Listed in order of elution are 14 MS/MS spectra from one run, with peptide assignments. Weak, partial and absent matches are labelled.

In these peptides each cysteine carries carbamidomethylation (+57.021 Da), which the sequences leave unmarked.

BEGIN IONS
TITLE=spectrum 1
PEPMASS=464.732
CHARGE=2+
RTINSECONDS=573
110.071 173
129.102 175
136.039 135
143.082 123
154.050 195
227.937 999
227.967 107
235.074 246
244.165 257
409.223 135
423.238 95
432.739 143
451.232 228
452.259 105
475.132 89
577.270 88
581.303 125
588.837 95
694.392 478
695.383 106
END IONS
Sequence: SM[Oxidation]LEAHPK (0.99)
PTMs: oxidation on M2; Molecular formula: C39H65N11O13S; Calculated monoisotopic mass: 927.4484 Da; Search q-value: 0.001; Stretches of unproven order: S1-M2, A5-H6, P7-K8
Assignments: 244.165 y2, 452.259 y4, 581.303 y5, 694.392 y6, 235.074 b2, 129.102 y1-H2O, 451.232 internal LEAH, 110.071 H immonium

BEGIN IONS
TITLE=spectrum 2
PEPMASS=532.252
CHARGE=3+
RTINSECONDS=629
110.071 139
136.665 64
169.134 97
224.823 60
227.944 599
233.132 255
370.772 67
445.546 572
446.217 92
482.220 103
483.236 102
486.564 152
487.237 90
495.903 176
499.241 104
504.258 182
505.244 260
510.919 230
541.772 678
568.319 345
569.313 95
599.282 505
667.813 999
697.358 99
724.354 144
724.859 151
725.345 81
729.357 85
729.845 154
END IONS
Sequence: M[Oxidation]LHDNRDEPAQPR (0.99)
PTMs: oxidation on M1; Molecular formula: C64H103N23O23S; Calculated monoisotopic mass: 1593.7318 Da; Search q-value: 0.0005; Protein: PDZ and LIM domain protein 3 (PDLIM3, G5B2W2); Species: Heterocephalus glaber; Stretches of unproven order: N5-D7, P9-R13
Assignments: 568.319 y5, 697.358 y6, 541.772 y9^2+, 599.282 y10^2+, 667.813 y11^2+, 445.546 y11^3+, 724.354 y12^2+, 483.236 y12^3+, 233.132 a2, 510.919 precursor-CH4SO^3+, 110.071 H immonium, 724.859 y12^2+ iso1

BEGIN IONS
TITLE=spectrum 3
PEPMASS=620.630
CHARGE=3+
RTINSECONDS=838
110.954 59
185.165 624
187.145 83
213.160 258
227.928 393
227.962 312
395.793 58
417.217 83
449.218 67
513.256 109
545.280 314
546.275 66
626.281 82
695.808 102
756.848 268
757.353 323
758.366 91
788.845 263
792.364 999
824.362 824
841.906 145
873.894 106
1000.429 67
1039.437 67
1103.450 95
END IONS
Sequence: LVAGEM[Oxidation]SRNEPDQGGQR (0.99)
PTMs: oxidation on M6; Molecular formula: C73H122N26O29S; Calculated monoisotopic mass: 1858.8592 Da; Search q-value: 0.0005; Protein: 3-hydroxyacyl-CoA dehydrogenase type-2 (Hsd17b10, G5BAY5); Species: Heterocephalus glaber; Stretches of unproven order: G4-E5, M6-R8, N9-E10, P11-D12, G14-R17
Assignments: 417.217 y4, 545.280 y5, 757.353 y7, 1000.429 y9, 695.808 y12^2+, 788.845 y14^2+, 824.362 y15^2+, 873.894 y16^2+, 213.160 b2, 792.364 y15-CH4SO^2+, 185.165 a2

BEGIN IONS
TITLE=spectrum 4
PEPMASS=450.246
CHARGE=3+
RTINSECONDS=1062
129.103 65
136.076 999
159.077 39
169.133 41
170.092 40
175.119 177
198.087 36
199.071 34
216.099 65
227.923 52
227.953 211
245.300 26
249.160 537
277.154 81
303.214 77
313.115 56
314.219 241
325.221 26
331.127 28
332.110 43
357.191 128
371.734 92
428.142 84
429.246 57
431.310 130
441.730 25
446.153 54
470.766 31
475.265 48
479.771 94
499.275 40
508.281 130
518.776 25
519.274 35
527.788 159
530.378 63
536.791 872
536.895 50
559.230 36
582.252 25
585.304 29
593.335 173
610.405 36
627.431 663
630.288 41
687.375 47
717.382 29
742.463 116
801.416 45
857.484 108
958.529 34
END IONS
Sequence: YLGGTDDPVKKR (0.99)
PTMs: none; Molecular formula: C59H97N17O19; Calculated monoisotopic mass: 1347.7147 Da; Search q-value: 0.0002; Stretches of unproven order: none
Assignments: 175.119 y1, 303.214 y2, 431.310 y3, 530.378 y4, 627.431 y5, 314.219 y5^2+, 742.463 y6, 371.734 y6^2+, 857.484 y7, 429.246 y7^2+, 958.529 y8, 479.771 y8^2+, 508.281 y9^2+, 536.791 y10^2+, 593.335 y11^2+, 277.154 b2, 610.405 y5-NH3, 470.766 y8-H2O^2+, 499.275 y9-H2O^2+, 527.788 y10-H2O^2+, 249.160 a2, 159.077 internal GT, 198.087 internal GGT-H2O, 216.099 internal GGT, 325.221 internal PVK, 331.127 internal GGTD, 332.110 internal TDD, 136.076 Y immonium

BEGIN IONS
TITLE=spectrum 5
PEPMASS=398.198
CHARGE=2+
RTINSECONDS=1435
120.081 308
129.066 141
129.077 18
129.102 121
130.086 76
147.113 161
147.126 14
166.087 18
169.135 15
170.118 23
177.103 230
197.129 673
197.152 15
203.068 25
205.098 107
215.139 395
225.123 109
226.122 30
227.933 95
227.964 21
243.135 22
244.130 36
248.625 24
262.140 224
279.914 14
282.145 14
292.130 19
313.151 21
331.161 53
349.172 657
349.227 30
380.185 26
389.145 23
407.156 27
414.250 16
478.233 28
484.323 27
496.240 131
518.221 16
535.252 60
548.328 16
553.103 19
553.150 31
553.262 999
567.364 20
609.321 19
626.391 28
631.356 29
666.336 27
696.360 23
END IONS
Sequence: EIGFSDK (0.99)
PTMs: none; Molecular formula: C35H54N8O13; Calculated monoisotopic mass: 794.3810 Da; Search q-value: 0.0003; Stretches of unproven order: E1-I2
Assignments: 147.113 y1, 262.140 y2, 349.172 y3, 496.240 y4, 248.625 y4^2+, 553.262 y5, 243.135 b2, 129.102 y1-H2O, 130.086 y1-NH3, 244.130 y2-H2O, 331.161 y3-H2O, 478.233 y4-H2O, 535.252 y5-H2O, 225.123 b2-H2O, 282.145 b3-H2O, 215.139 a2, 177.103 internal GF-CO, 203.068 internal SD, 205.098 internal GF, 292.130 internal GFS, 407.156 internal GFSD, 120.081 F immonium

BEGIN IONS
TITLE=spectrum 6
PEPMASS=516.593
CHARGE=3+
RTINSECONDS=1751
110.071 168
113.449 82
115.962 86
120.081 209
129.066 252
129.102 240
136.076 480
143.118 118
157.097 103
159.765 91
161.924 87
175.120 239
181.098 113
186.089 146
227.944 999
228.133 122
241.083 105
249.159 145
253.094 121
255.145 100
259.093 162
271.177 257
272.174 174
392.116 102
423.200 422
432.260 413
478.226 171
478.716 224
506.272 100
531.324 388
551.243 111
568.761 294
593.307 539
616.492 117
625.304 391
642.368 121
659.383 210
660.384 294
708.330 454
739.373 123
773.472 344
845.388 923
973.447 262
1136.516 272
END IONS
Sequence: AGGLIYQHDSYAPR (0.99)
PTMs: none; Molecular formula: C69H102N20O21; Calculated monoisotopic mass: 1546.7528 Da; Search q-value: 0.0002; Protein: Trafficking protein particle complex subunit (TRAPPC4, A0A0P6J3H4); Species: Heterocephalus glaber; Stretches of unproven order: A1-G2, Y11-A12
Assignments: 175.120 y1, 272.174 y2, 506.272 y4, 593.307 y5, 708.330 y6, 845.388 y7, 423.200 y7^2+, 973.447 y8, 1136.516 y9, 568.761 y9^2+, 625.304 y10^2+, 129.066 b2, 186.089 b3, 255.145 y2-NH3, 478.226 y8-H2O^2+, 478.716 y8-NH3^2+, 228.133 internal GGL, 253.094 internal HD, 110.071 H immonium, 136.076 Y immonium

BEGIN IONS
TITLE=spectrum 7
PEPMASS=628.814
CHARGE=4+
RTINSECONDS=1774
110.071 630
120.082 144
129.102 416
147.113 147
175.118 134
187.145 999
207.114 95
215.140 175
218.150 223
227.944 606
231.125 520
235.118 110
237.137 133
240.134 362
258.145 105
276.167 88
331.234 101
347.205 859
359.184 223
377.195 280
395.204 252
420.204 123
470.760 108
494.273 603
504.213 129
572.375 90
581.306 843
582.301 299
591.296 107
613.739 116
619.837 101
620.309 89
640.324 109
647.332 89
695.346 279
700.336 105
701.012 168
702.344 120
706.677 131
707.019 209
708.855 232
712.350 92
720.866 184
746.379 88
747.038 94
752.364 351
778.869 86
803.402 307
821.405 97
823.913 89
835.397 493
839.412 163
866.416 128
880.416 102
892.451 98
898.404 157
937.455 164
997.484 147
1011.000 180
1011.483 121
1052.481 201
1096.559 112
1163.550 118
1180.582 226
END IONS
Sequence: EKHPGSFDVVHVKDANGNSFATR (0.99)
PTMs: none; Molecular formula: C109H166N34O35; Calculated monoisotopic mass: 2511.2255 Da; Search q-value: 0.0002; Protein: 40S ribosomal protein S4 (LOC101706577, A0AAX6P3Q7); Species: Heterocephalus glaber; Stretches of unproven order: E1-K2, G5-D8
Assignments: 175.118 y1, 276.167 y2, 347.205 y3, 494.273 y4, 581.306 y5, 695.346 y6, 752.364 y7, 866.416 y8, 937.455 y9, 1052.481 y10, 1180.582 y11, 640.324 y12^2+, 708.855 y13^2+, 1011.000 y19^2+, 706.677 y20^3+, 258.145 b2, 395.204 b3, 898.404 b8, 997.484 b9, 1096.559 b10, 823.913 b15^2+, 1163.550 y11-NH3, 700.336 y13-NH3^2+, 240.134 b2-H2O, 377.195 b3-H2O, 235.118 internal HP, 237.137 internal VH, 504.213 internal PGSFD, 110.071 H immonium, 120.082 F immonium

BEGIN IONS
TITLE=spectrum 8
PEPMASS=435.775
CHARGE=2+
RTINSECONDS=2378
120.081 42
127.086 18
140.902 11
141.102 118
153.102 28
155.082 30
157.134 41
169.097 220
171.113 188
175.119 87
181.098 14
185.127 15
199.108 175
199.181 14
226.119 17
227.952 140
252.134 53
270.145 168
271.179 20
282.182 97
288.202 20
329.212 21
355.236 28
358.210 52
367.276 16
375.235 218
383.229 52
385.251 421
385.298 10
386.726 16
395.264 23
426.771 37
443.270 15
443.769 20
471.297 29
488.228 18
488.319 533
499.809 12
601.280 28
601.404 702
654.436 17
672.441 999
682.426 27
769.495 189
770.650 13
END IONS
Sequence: TPALISLR (0.99)
PTMs: none; Molecular formula: C39H71N11O11; Calculated monoisotopic mass: 869.5335 Da; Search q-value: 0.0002; Stretches of unproven order: none
Assignments: 175.119 y1, 288.202 y2, 375.235 y3, 488.319 y4, 601.404 y5, 672.441 y6, 769.495 y7, 385.251 y7^2+, 199.108 b2, 270.145 b3, 383.229 b4, 271.179 y2-NH3, 358.210 y3-NH3, 471.297 y4-NH3, 654.436 y6-H2O, 181.098 b2-H2O, 252.134 b3-H2O, 171.113 a2, 355.236 a4, 426.771 precursor-H2O^2+, 141.102 internal PA-CO, 157.134 internal AL-CO, 169.097 internal PA, 185.127 internal AL, 282.182 internal PAL, 395.264 internal PALI

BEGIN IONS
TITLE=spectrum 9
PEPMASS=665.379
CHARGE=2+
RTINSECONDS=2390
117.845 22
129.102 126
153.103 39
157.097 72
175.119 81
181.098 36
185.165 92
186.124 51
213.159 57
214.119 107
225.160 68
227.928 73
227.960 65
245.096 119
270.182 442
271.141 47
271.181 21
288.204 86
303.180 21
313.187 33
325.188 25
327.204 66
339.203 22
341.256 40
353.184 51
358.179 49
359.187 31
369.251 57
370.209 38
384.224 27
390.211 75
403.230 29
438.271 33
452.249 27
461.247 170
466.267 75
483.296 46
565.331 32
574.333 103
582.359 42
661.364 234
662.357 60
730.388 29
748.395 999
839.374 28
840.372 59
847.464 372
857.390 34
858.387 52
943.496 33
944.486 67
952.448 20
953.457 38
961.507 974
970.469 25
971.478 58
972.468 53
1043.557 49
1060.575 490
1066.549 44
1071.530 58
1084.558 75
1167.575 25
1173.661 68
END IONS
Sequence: GVIVNVSSIASQR (0.99)
PTMs: none; Molecular formula: C56H100N18O19; Calculated monoisotopic mass: 1328.7412 Da; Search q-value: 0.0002; Stretches of unproven order: G1-V2
Assignments: 175.119 y1, 303.180 y2, 390.211 y3, 461.247 y4, 574.333 y5, 661.364 y6, 748.395 y7, 847.464 y8, 961.507 y9, 1060.575 y10, 1173.661 y11, 157.097 b2, 270.182 b3, 369.251 b4, 483.296 b5, 582.359 b6, 730.388 y7-H2O, 943.496 y9-H2O, 944.486 y9-NH3, 1043.557 y10-NH3, 466.267 b5-NH3, 565.331 b6-NH3, 129.102 a2, 341.256 a4, 185.165 internal VI-CO, 186.124 internal VN-CO, 213.159 internal VI, 214.119 internal VN, 313.187 internal VNV, 327.204 internal IVN

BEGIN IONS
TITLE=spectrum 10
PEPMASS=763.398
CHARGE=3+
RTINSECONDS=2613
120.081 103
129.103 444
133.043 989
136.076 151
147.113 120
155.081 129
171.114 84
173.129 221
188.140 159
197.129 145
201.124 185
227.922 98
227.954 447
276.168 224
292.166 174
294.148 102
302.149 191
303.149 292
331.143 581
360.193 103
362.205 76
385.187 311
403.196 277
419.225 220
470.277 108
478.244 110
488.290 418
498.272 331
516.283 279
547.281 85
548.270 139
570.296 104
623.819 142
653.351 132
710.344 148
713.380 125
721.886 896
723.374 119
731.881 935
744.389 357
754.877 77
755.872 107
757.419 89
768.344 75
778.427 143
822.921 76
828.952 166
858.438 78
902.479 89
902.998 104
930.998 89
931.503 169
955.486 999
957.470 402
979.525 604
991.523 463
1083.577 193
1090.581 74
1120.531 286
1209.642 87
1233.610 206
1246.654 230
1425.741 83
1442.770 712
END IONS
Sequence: LGCPGFTLPVYKPNPVEGGASK (0.99)
PTMs: only the fixed ones; Molecular formula: C104H162N26O30S; Calculated monoisotopic mass: 2287.1671 Da; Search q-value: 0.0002; Stretches of unproven order: L1-G2, P9-V10, P15-V16, G19-S21
Assignments: 147.113 y1, 362.205 y4, 419.225 y5, 548.270 y6, 744.389 y8, 858.438 y9, 955.486 y10, 478.244 y10^2+, 1083.577 y11, 1246.654 y12, 623.819 y12^2+, 1442.770 y14, 721.886 y14^2+, 778.427 y15^2+, 828.952 y16^2+, 902.479 y17^2+, 930.998 y18^2+, 979.525 y19^2+, 653.351 y19^3+, 171.114 b2, 331.143 b3, 129.103 y1-H2O, 1425.741 y14-NH3, 713.380 y14-NH3^2+, 303.149 a3, 155.081 internal PG, 197.129 internal PV, 292.166 internal YK, 302.149 internal PGF, 360.193 internal PVY, 403.196 internal PGFT, 488.290 internal PVYK, 516.283 internal PGFTL, 120.081 F immonium, 133.043 C(cam) immonium, 136.076 Y immonium, 931.503 y18^2+ iso1

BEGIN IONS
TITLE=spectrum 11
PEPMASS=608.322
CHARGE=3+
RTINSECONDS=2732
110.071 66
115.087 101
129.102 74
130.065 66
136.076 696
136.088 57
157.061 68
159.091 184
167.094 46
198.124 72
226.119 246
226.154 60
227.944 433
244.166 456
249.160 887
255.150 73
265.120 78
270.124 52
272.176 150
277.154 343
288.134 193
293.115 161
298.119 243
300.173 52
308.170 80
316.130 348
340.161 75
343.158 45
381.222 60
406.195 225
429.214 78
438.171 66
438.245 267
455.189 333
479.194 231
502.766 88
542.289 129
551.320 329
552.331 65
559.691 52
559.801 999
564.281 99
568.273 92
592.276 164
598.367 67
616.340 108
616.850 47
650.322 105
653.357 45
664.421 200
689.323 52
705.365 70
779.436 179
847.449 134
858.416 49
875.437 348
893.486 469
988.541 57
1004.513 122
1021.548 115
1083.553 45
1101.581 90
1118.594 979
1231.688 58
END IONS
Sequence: LYEWLPQNDLLGHPK (0.99)
PTMs: none; Molecular formula: C86H127N21O23; Calculated monoisotopic mass: 1821.9414 Da; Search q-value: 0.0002; Stretches of unproven order: L1-Y2, P14-K15
Assignments: 244.166 y2, 381.222 y3, 438.245 y4, 551.320 y5, 664.421 y6, 779.436 y7, 893.486 y8, 1021.548 y9, 1118.594 y10, 559.801 y10^2+, 1231.688 y11, 616.340 y11^2+, 277.154 b2, 406.195 b3, 592.276 b4, 705.365 b5, 129.102 y1-H2O, 226.154 y2-H2O, 1004.513 y9-NH3, 502.766 y9-NH3^2+, 1101.581 y10-NH3, 249.160 a2, 564.281 a4, 198.124 internal PQ-CO, 226.119 internal PQ, 265.120 internal YE-CO, 272.176 internal WL-CO, 288.134 internal EW-CO, 293.115 internal YE, 298.119 internal EW-H2O, 300.173 internal WL, 308.170 internal LGH, 316.130 internal EW, 340.161 internal PQN, 343.158 internal NDL, 429.214 internal EWL, 455.189 internal PQND, 479.194 internal YEW, 568.273 internal PQNDL, 110.071 H immonium, 136.076 Y immonium, 159.091 W immonium

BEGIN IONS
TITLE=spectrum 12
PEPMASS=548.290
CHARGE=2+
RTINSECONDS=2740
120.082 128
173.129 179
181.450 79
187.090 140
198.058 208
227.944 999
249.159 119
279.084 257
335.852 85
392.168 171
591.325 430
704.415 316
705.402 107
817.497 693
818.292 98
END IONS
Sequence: M[Oxidation]MLLTMIAR (0.45); alternatively MM[Oxidation]LLTMIAR (0.45)
Assignments (best match): 591.325 y5, 704.415 y6, 817.497 y7, 279.084 b2, 392.168 b3

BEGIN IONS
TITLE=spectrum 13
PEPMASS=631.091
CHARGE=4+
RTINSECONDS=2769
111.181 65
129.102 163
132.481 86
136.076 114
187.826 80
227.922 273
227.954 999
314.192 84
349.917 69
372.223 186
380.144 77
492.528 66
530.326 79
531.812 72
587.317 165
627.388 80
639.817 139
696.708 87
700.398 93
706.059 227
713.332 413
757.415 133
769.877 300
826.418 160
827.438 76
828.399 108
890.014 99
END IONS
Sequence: LARDEGWLAEHM[Oxidation]LILGITNPAGK (0.90)
PTMs: oxidation on M12; Molecular formula: C112H181N31O33S; Calculated monoisotopic mass: 2520.3159 Da; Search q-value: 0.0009; Stretches of unproven order: L1-W7, L8-H11, T18-N19, P20-K23
Assignments: 372.223 y4, 587.317 y6, 700.398 y7, 757.415 y8, 828.399 b7, 639.817 b11^2+, 713.332 b12^2+, 769.877 b13^2+, 826.418 b14^2+, 129.102 y1-H2O

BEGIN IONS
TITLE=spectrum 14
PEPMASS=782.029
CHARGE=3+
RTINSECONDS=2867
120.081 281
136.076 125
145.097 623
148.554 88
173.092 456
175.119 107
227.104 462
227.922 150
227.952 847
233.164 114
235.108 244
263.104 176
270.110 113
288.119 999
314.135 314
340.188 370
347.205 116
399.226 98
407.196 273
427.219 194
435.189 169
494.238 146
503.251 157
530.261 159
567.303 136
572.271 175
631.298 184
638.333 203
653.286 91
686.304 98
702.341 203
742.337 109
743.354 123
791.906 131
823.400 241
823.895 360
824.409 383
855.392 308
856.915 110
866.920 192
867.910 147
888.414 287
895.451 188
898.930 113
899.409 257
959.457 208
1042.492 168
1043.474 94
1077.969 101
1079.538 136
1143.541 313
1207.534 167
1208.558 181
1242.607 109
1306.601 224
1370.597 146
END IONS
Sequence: TADFLSPELYTM[Oxidation]AWAHM[Oxidation]ATR (0.99)
PTMs: oxidation on M12 and oxidation on M17; Molecular formula: C104H154N26O32S2; Calculated monoisotopic mass: 2343.0664 Da; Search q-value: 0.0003; Stretches of unproven order: T1-A2, L5-S6, P7-E8, T11-M12, A18-T19
Assignments: 175.119 y1, 347.205 y3, 494.238 y4, 631.298 y5, 702.341 y6, 888.414 y7, 959.457 y8, 1207.534 y10, 1370.597 y11, 742.337 y12^2+, 855.392 y14^2+, 173.092 b2, 288.119 b3, 435.189 b4, 567.303 y5-CH4SO, 638.333 y6-CH4SO, 895.451 y8-CH4SO, 1042.492 y9-CH4SO, 1143.541 y10-CH4SO, 1306.601 y11-CH4SO, 270.110 b3-H2O, 530.261 b5-H2O, 145.097 a2, 407.196 a4, 314.135 internal SPE, 340.188 internal PEL, 427.219 internal LSPE, 503.251 internal PELY, 120.081 F immonium, 136.076 Y immonium

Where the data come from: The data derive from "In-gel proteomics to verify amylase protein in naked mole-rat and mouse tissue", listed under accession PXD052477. Species listed for the study: Mus musculus and Heterocephalus glaber. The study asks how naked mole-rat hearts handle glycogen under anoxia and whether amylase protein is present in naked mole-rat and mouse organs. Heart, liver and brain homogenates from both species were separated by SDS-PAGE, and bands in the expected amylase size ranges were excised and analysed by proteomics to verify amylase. The sample: extract: in-gel tryptic digest. Digestion enzyme: trypsin. Peptides were fragmented with HCD and the spectra were recorded on Orbitrap Exploris 480.